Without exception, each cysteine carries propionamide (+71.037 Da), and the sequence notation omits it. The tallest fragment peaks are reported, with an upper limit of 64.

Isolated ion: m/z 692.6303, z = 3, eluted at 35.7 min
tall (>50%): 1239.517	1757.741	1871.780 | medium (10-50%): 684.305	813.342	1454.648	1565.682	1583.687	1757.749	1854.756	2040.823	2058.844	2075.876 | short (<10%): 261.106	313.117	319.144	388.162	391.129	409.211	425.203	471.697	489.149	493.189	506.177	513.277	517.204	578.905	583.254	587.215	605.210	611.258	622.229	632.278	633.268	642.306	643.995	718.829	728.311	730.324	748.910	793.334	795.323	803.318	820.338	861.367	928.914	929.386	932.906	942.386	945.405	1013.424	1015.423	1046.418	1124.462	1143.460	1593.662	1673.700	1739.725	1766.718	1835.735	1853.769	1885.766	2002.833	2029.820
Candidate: GFNCESKPEAEETCFDK
P(correct): 99%
Modifications: only the fixed ones
Chemical formula: C87H130N22O33S2
Monoisotopic mass: 2074.8612 Da
Explained intensity: 74%
Bond coverage: 11 of 16
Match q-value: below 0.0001
Order not shown by the fragments: G1-F2, S6-K7, P8-E9, F15-K17
Peaks accounted for:
1871.780: y15
1757.741: y14
1239.517: y10
1454.648: y12
1583.687: y13
684.305: y5
1854.756: y15-NH3
813.342: y6
2075.876: precursor
1565.682: y13-H2O
942.386: y7
319.144: b3
583.254: y4
1739.725: y14-H2O
1013.424: y8
820.338: b7-NH3
409.211: y3
493.189: b4
1046.418: b9-NH3
622.229: b5
1124.462: y9-H2O
718.829: y12-H2O^2+
1853.769: y15-H2O
795.323: y6-H2O
632.278: b11^2+
471.697: y7^2+
611.258: y10-H2O^2+
391.129: int CES
605.210: b5-NH3

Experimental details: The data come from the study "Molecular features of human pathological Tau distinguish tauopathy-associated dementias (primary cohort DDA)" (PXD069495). The origin of the sample is Homo sapiens. Conditions of this sample: material: cerebral cortex; clinical group: Alzheimer disease; extract: sarkosyl-insoluble fraction. The digestion used trypsin. Recorded on timsTOF Pro.